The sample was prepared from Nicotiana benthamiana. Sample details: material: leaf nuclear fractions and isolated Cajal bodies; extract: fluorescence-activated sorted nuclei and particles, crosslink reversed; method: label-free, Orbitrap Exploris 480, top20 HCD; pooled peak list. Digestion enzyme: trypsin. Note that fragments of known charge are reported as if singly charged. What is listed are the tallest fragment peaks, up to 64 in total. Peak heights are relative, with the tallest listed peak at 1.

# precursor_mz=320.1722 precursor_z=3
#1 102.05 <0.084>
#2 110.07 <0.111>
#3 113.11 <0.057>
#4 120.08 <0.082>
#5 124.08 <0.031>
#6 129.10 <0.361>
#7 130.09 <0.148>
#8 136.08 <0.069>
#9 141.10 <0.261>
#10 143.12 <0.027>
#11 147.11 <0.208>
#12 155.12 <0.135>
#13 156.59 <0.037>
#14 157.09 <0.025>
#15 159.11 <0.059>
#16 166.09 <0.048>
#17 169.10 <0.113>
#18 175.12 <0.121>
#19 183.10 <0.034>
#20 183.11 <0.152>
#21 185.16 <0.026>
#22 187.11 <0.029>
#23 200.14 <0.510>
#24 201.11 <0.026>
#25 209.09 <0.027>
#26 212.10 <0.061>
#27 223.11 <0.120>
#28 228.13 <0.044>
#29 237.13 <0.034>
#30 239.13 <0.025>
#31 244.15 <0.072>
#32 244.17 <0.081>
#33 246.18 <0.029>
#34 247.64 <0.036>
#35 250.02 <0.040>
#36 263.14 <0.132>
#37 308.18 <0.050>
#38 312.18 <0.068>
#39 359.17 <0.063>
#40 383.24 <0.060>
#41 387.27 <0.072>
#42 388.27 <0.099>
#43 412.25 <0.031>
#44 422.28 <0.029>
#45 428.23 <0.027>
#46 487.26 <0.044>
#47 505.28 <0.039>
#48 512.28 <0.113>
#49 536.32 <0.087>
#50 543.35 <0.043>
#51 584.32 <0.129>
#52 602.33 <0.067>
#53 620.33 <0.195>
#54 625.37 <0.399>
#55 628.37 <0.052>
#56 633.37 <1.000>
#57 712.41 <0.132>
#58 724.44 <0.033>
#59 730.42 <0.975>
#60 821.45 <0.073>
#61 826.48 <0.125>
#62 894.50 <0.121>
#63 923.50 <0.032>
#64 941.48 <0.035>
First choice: M[Oxidation]SVLEHVK
How sure: 90%
Other possibilities: none found
Formula: C41H71N11O13S
Calculated monoisotopic mass: 957.4954 Da
Precursor error: -0.6 ppm
Bond coverage: 6 of 7
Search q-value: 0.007
Assignments: immonium E = 102.05 | immonium H = 110.07 | y1-H2O = 129.10 | y1-NH3 = 130.09 | y1 = 147.11 | y2 = 246.18 | y4-H2O^2 = 247.64 | y3 = 383.24 | y4 = 512.28 | y5 = 625.37 | y6 = 724.44